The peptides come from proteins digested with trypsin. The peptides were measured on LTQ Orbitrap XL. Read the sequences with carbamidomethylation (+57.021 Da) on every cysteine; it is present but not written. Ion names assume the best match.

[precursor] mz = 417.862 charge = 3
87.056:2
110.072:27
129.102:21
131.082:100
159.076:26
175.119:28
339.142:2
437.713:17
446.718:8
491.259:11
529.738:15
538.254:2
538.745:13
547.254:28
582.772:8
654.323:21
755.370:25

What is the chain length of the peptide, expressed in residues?
The peptide has 11 residues.

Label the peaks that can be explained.
87.06 = imm N, 110.07 = imm H, 131.08 = a2, 159.08 = b2, 175.12 = y1, 339.14 = SNH internal, 437.71 = y7-H2O++, 446.72 = y7++, 491.26 = y4, 538.25 = y9-H2O++, 538.75 = y9-NH3++, 547.25 = y9++, 582.77 = y10++, 654.32 = y5, 755.37 = y6

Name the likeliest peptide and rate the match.
SASNHTYSTQR (almost certain)